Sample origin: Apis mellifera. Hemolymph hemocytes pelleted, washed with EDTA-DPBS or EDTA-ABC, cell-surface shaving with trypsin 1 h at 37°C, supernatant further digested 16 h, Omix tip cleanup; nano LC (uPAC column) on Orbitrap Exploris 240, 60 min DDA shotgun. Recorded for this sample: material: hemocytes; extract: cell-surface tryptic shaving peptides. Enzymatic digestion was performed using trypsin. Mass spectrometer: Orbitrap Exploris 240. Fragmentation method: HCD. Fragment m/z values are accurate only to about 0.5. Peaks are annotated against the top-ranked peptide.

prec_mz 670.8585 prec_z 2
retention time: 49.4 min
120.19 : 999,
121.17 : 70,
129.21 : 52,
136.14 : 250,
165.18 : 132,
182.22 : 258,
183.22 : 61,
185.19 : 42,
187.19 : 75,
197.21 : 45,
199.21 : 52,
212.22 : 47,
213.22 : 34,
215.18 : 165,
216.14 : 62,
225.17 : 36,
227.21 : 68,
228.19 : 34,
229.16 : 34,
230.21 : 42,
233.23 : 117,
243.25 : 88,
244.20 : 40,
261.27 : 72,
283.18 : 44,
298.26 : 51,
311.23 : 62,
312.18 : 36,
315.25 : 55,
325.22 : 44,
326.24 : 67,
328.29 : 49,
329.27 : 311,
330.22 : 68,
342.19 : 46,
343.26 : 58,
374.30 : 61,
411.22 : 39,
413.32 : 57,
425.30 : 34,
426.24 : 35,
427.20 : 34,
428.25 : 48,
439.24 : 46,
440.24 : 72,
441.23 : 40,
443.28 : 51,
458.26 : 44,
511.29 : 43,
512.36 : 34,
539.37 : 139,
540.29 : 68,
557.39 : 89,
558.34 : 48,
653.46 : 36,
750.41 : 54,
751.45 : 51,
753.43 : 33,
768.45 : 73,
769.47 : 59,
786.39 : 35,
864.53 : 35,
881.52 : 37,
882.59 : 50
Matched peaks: 120.19 imm. F | 136.14 imm. Y | 165.18 y1-NH3 | 182.22 y1 | 215.18 a2 | 225.17 b2-H2O | 243.25 b2 | 311.23 y2-H2O | 326.24 b3-H2O | 329.27 y2 | 440.24 b4-H2O | 458.26 b4 | 539.37 b5-H2O | 557.39 b5 | 768.45 b7-H2O | 786.39 b7 | 881.52 b8-H2O | 882.59 b8-NH3
Likeliest peptide: ELTNVQTLLFY
Chance of being right: 99%
Mods: none; Molecular formula: C63H97N13O19; Monoisotopic mass: 1339.7024 Da; Intensity explained: 56%; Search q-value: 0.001; From protein: Apolipophorins (LOC408961, A0A7M7SQ18); Precursor neutral mass: 1339.702 Da; Specificity: one end was not made by the enzyme; Residues the ladder does not order: E1-L2, T3-N4, Q6-T7